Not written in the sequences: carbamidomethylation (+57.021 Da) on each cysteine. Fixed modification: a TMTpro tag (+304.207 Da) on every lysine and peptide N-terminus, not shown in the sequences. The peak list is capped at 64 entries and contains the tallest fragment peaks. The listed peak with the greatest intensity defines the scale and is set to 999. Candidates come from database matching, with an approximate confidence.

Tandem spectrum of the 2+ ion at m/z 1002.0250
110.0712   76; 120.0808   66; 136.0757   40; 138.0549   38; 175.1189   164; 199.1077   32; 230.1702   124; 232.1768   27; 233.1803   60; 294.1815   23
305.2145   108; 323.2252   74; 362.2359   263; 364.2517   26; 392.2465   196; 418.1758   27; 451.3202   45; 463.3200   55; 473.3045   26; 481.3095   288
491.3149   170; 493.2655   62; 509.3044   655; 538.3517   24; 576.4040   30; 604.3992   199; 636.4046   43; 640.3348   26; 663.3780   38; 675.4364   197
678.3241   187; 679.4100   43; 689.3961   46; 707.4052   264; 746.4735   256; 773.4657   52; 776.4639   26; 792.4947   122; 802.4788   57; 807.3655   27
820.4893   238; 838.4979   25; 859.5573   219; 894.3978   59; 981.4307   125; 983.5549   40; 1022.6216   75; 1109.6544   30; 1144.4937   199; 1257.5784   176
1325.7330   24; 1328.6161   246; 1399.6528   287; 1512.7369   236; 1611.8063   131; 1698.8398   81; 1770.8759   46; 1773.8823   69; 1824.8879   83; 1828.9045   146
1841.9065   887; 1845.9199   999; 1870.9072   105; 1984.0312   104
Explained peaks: 136.08 (Y immonium) | 175.12 (y1) | 305.21 (cleaved tag) | 364.25 (a1) | 392.25 (b1) | 418.18 (y3-NH3) | 463.32 (a2) | 473.30 (b2-H2O) | 491.31 (b2) | 576.40 (a3) | 604.40 (b3) | 675.44 (b4) | 678.32 (y6) | 746.47 (b5) | 807.37 (y7) | 859.56 (b6) | 894.40 (y8) | 981.43 (y9) | 1022.62 (b7) | 1109.65 (b8) | 1144.49 (y10) | 1257.58 (y11) | 1325.73 (b10) | 1328.62 (y12) | 1399.65 (y13) | 1512.74 (y14) | 1611.81 (y15)
Suggested sequence: SVLAALYSSEGSVMER [99%]
Modifications: only the fixed ones
Molecular formula: C80[13C]7H144N20[15N]2O29S
Intensity explained: 39%
Backbone bonds with an ion: 11 of 15
Protein's organism: Rattus norvegicus
Neutral mass: 2002.035 Da
Order not fixed by the main ion series: G11-E15

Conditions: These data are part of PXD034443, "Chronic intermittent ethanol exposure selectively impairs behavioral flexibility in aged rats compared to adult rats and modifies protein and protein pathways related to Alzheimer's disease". Taxon: Rattus norvegicus. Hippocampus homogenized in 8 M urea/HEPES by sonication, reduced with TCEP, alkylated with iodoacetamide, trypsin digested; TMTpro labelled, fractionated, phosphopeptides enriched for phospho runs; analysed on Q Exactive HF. Conditions of this sample: material: hippocampus; time: young adult (8 weeks old at start); tmt mix: ethanol gavage and water gavage rats; fraction: 9. Digestion was done with trypsin. The spectra were recorded on Q Exactive HF.